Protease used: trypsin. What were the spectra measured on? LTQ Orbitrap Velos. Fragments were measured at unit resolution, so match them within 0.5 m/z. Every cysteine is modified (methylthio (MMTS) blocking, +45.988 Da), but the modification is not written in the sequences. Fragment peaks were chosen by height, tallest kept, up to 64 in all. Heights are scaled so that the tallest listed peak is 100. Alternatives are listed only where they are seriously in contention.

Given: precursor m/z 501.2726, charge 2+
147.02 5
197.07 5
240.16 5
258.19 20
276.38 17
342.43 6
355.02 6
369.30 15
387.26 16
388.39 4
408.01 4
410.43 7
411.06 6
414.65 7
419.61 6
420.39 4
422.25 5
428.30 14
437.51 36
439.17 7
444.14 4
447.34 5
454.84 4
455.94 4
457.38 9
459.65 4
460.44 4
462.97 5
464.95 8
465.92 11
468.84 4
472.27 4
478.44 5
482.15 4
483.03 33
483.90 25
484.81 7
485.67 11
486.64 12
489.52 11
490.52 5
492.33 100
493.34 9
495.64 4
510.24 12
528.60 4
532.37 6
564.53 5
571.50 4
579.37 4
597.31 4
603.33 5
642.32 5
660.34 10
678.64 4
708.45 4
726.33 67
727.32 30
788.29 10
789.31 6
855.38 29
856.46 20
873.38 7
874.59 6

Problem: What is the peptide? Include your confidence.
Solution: GRKPASEEK
Certainty: near certain

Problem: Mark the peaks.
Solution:
- b7, 726.33
- b7 isotope, 727.32
- b8, 855.38
- b8 isotope, 856.46
- y2-H2O, 258.19
- y2, 276.38
- y3-H2O, 387.26
- b8++, 428.30
- b5, 510.24
- y7, 788.29
- y6, 660.34
- b4, 439.17
- y7 isotope, 789.31
- y6-H2O, 642.32
- b2-NH3, 197.07
- b4-NH3, 422.25
- y1, 147.02
- b6, 597.31
- y3-H2O isotope, 388.39
- b6-H2O, 579.37
- b7-H2O, 708.45